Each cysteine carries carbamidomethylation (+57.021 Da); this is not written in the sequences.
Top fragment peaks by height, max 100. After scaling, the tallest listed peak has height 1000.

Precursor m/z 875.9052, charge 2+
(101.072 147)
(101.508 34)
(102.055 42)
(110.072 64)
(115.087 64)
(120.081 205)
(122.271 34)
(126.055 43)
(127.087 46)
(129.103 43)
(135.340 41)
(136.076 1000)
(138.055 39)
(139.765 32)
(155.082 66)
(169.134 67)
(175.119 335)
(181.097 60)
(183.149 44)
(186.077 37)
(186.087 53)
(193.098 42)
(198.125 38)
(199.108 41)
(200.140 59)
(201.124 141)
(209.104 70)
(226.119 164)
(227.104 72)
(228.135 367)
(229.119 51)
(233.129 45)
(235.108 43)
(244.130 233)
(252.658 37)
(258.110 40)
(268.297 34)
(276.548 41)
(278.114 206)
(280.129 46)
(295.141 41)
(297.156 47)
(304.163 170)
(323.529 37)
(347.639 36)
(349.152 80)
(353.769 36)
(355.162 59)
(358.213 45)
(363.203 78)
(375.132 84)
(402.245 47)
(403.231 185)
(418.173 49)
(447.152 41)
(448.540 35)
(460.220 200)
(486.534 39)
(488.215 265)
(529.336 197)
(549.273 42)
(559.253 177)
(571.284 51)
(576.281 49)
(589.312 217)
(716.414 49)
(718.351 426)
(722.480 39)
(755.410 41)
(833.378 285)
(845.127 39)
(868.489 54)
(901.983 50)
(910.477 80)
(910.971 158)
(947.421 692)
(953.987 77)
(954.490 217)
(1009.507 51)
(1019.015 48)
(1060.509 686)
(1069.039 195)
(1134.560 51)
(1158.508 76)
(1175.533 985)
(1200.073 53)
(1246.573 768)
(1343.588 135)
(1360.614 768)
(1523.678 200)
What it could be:
1. GGIYNADLNDEWVQ[+0.9840]R	99%
Elemental formula: C76H111N21O27
Taxon: Homo sapiens
Measured neutral mass: 1749.796 Da
Order taken from the database: G1-I3
Peak labels: E immonium (102.055) | Y immonium (136.076) | y1 (175.119) | internal NA (186.087) | a3 (200.140) | internal DL-CO (201.124) | b3 (228.135) | internal DL (229.119) | internal YN (278.114) | y2 (304.163) | internal YNA (349.152) | y3 (403.231) | b5-NH3 (488.215) | b6-NH3 (559.253) | b6 (576.281) | y4 (589.312) | y5 (718.351) | y6 (833.378) | y7 (947.421) | y8 (1060.509) | y9-NH3 (1158.508) | y9 (1175.533) | y10 (1246.573) | y11-NH3 (1343.588) | y11 (1360.614) | y12 (1523.678)

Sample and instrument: Source species: Homo sapiens. Experimental condition: material: stimulated saliva; extract: LysC and trypsin digest; method: nano-LC C18 reversed phase, Q Exactive HF, top12 DDA HCD. Spectra were acquired by HCD fragmentation.